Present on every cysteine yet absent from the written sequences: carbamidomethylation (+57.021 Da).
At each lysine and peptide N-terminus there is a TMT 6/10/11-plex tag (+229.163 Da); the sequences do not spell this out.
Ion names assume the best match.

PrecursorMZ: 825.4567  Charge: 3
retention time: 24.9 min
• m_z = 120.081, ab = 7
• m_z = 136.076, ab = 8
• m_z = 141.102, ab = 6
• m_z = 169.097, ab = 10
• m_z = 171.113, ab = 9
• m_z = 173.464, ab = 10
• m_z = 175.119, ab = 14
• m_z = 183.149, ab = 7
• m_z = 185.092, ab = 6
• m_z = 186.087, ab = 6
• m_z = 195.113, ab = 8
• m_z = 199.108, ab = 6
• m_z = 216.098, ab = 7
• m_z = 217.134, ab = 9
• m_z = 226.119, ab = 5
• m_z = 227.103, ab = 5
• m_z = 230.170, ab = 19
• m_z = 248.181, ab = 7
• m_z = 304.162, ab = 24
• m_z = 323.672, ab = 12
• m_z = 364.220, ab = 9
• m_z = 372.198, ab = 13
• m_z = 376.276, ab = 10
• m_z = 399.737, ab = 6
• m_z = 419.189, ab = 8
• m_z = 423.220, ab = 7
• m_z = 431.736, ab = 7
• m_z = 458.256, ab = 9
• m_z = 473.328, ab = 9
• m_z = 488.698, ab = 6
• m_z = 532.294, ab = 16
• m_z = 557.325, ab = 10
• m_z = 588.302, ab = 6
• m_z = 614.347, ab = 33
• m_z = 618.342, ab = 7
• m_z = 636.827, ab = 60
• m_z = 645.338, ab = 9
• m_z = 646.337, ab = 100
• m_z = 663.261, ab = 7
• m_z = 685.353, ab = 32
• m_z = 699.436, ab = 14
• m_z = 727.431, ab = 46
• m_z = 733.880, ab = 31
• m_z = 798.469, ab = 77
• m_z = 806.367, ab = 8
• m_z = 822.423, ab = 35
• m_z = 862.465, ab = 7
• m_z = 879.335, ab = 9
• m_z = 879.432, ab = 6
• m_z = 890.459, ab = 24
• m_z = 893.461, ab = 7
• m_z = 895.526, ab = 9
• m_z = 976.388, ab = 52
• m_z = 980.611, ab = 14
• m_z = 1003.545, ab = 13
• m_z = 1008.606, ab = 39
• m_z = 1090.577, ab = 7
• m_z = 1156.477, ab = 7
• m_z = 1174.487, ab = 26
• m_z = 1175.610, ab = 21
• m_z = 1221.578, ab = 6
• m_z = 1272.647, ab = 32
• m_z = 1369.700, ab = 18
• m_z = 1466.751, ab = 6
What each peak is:
- 798.469: b6+
- 636.827: y14++
- 727.431: b5+
- 1008.606: b8+
- 822.423: y9+
- 614.347: b4+
- 685.353: y15++
- 1272.647: y14+
- 733.880: y16++
- 230.170: cleaved tag
- 1369.700: y15+
- 980.611: a8+
- 175.119: y1+
- 699.436: a5+
- 169.097: int(AP)
- 557.325: b3+
- 895.526: b7+
- 458.256: b2+
- 171.113: int(GI)
- 195.113: int(PP)
- 893.461: y10+
- 186.087: int(AN)
- 141.102: int(AP-CO)
- 1466.751: y16+
- 588.302: y13++
- 226.119: int(PQ)
Best candidate: NNVGIAPLPPPPANAPGGPGPQGR 0.99
Modifications: only the fixed ones; Molecular formula: C107[13C]4H177N32[15N]O31; Theoretical neutral mass: 2473.3393 Da; Mass error: +3.6 ppm; Explained intensity: 52%; Backbone bonds with an ion: 13 of 23; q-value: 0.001; From protein: General negative regulator of transcription subunit (CTHT_0046170, G0S9K1); Measured neutral mass: 2473.348 Da; Order taken from the database: N1-N2, P12-N14, P16-G23

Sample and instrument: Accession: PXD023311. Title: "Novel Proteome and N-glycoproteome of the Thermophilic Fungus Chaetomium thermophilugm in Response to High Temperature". Organism of origin: Thermochaetoides thermophila. Experimental condition: strain: CGMCC 3.17990; material: mycelium; medium: CCM medium; time: 3 days growth; temperature: 30, 50 and 55 °C mixed in one TMT set; fraction: 1. enzyme=trypsin. MS2 spectra: HCD, acquired on Q Exactive Plus.